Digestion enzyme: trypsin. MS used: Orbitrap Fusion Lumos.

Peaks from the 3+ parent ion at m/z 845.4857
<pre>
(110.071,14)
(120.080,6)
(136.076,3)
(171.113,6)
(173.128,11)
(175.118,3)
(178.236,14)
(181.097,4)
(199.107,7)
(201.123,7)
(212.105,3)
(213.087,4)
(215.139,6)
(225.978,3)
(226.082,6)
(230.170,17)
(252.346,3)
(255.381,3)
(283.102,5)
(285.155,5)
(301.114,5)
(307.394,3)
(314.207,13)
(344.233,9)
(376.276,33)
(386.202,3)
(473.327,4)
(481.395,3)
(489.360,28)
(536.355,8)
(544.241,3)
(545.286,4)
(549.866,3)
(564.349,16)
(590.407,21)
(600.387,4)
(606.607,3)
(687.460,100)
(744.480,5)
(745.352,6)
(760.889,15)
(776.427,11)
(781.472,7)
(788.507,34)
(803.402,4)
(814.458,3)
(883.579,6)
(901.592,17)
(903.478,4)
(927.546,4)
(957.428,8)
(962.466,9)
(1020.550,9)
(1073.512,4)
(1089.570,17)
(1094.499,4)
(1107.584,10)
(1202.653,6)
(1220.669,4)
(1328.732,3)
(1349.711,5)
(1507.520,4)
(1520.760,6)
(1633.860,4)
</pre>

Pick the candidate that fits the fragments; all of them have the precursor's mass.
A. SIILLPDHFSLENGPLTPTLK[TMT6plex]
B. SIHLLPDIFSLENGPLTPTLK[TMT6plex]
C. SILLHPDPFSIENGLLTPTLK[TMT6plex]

It's C: SILLHPDPFSIENGLLTPTLK[TMT6plex]. b and y ion matches: 10 for A, 11 for B and 19 for C.

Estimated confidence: 0.99
Ion assignments: 110.071 immonium H, 120.080 immonium F, 171.113 internal GL, 173.128 a2, 181.097 internal TP-18, 199.107 internal TP, 201.123 b2, 213.087 internal PD, 215.139 internal LT, 230.170 cleaved tag, 283.102 internal ENG-18, 285.155 internal NGL, 301.114 internal ENG, 314.207 b3, 344.233 y4^2, 376.276 y1, 489.360 y2, 536.355 y8^2, 544.241 internal PDPFS, 545.286 b10-18^2, 564.349 b5, 590.407 y3, 687.460 y4, 760.889 b14^2, 776.427 b7, 788.507 y5, 883.579 y6-18, 901.592 y6, 1020.550 b9, 1089.570 b10-18, 1107.584 b10, 1202.653 b11-18, 1220.669 b11, 1349.711 b12, 1520.760 b14, 1633.860 b15